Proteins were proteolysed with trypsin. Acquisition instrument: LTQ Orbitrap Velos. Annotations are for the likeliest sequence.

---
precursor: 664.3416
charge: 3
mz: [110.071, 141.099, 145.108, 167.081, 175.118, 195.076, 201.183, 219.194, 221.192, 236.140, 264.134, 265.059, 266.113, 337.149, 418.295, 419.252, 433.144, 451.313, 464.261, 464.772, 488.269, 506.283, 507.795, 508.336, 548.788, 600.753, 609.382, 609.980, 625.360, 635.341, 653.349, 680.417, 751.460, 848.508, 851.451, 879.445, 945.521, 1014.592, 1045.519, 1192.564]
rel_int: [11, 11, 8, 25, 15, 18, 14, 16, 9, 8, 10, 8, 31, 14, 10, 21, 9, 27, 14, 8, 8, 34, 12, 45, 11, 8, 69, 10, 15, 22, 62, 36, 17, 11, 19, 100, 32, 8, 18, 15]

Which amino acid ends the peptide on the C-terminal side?
K, that is, lysine.

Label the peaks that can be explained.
{"419.252": "b1", "433.144": "int(PS(ph)PA)", "451.313": "y1", "488.269": "b2-H2O", "506.283": "b2", "507.795": "y8-H3PO4++", "508.336": "y2", "609.382": "y3", "625.360": "a3", "635.341": "b3-H2O", "653.349": "b3", "680.417": "y4", "751.460": "y5", "848.508": "y6", "851.451": "a5", "879.445": "b5", "1045.519": "b7-H3PO4"}

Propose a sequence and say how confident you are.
{"(itraq8)-NSFPEPS(ph)PAATGK(itraq8)": 0.99}

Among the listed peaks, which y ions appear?
y1, y2, y3, y4, y5 and y6.

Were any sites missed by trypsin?
None present.

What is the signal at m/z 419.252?
m/z 419.252 is identified as b1, representing the first residue (N), charge 1+.

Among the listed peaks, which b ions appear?
b1, b2, b3 and b5.